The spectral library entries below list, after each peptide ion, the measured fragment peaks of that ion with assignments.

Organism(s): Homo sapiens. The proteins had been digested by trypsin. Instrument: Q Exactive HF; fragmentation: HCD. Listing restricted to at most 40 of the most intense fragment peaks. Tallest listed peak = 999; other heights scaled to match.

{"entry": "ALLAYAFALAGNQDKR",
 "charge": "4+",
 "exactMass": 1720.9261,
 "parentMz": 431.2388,
 "peak_list": {"120.081": [968, "imm F"],"136.076": [438, "imm Y"],"157.133": [999, "a(2)+"],"171.149": 99,"175.119": [265, "y(1)+"],"185.128": [524, "b(2)+"],"191.118": [179, "int. AF-CO"],"199.180": [217, "int. LL-CO"],"207.112": [241, "int. AY-CO"],"208.953": 188,"210.949": 90,"219.113": [274, "int. AF"],"227.175": [111, "int. LL"],"235.108": [227, "int. AY"],"290.148": [148, "int. AFA"],"298.211": [162, "b(3)+"],"303.213": [578, "y(2)+"],"306.144": [175, "int. AYA"],"359.185": [271, "y(6)++"],"361.024": 251,"369.250": [111, "b(4)+"],"377.181": 90,"394.703": [527, "y(7)++"],"404.225": 110,"413.076": 88,"419.234": 95,"451.245": [217, "y(8)++"],"486.762": [149, "y(9)++"],"487.272": 111,"490.265": 106,"546.299": [104, "y(4)+"],"660.339": [97, "y(5)+"],"700.334": [114, "y(6)-NH3+"],"717.364": [476, "y(6)+"],"788.399": [615, "y(7)+"],"855.406": 112,"865.393": 130,"901.482": [151, "y(8)+"],"954.479": 128,"972.517": [108, "y(9)+"]}}
Match probability: 0.99